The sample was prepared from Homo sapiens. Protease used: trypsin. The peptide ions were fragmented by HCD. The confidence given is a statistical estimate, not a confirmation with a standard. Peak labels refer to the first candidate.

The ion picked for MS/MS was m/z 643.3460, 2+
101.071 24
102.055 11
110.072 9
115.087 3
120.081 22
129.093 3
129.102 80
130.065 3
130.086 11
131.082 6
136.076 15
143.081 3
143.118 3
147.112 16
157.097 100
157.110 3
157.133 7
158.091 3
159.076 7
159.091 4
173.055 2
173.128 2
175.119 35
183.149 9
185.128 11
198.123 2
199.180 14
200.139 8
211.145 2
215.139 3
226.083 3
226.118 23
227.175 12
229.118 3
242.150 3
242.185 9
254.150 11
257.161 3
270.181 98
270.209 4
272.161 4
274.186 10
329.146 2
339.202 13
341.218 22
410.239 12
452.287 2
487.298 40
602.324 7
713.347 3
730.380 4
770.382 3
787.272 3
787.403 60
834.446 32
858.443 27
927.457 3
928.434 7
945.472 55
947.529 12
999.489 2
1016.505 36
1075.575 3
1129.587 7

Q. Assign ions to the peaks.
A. 175.12 is y1, 274.19 is y2, 487.30 is y4, 602.32 is y5, 730.38 is y6, 787.40 is y7, 858.44 is y8, 945.47 is y9, 1016.51 is y10, 1129.59 is y11, 157.10 is b1, 270.18 is b2, 341.22 is b3, 157.11 is y1-H2O, 158.09 is y1-NH3, 257.16 is y2-NH3, 770.38 is y7-NH3, 927.46 is y9-H2O, 999.49 is y10-NH3, 410.24 is b4-H2O, 129.10 is a1, 242.19 is a2, 131.08 is internal AS-CO, 157.13 is internal LA-CO, 159.08 is internal AS, 185.13 is internal LA, 254.15 is internal LAS-H2O, 272.16 is internal LAS, 329.15 is internal DNV, 101.07 is Imm-Q

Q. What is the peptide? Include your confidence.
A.
1) [Carbamyl]-LLASAGQDNVVR, almost certain, 99%

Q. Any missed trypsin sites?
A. Missed cleavages: none.

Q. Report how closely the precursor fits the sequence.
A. The theoretical value, m/z 643.3466, yields a relative error of -0.9 ppm.

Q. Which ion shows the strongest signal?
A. Peak m/z 157.097 -> b1: the first residue (L), charge 1+.